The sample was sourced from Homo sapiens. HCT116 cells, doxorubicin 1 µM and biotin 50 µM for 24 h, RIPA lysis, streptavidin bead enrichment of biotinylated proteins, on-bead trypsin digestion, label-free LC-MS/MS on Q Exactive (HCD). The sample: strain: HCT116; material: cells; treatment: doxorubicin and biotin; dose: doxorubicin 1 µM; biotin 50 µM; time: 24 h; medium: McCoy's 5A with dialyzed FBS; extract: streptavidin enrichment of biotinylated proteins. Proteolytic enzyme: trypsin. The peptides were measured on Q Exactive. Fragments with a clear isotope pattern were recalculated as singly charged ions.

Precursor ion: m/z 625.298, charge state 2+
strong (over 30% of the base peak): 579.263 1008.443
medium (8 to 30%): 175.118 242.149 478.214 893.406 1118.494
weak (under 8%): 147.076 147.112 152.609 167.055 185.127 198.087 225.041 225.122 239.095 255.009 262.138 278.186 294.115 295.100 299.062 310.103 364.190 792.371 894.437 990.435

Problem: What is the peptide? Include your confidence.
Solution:
  IQDTNVTSEDK (near certain)

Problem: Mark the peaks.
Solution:
m/z 147.112: y1
m/z 262.138: y2
m/z 478.214: y4
m/z 579.263: y5
m/z 792.371: y7
m/z 893.406: y8
m/z 1008.443: y9
m/z 242.149: b2
m/z 990.435: y9-H2O
m/z 1118.494: y10-H2O
m/z 225.122: b2-NH3

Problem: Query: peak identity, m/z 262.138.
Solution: The peak at m/z 262.138 belongs to y2, i.e. the last 2 residues (DK), charge 1+.

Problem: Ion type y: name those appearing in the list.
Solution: y1, y2, y4, y5, y7, y8 and y9.

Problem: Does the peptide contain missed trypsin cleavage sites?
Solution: No.

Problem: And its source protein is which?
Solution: HAUS augmin-like complex subunit 4 (HAUS4, Q9H6D7), residues 99 to 109.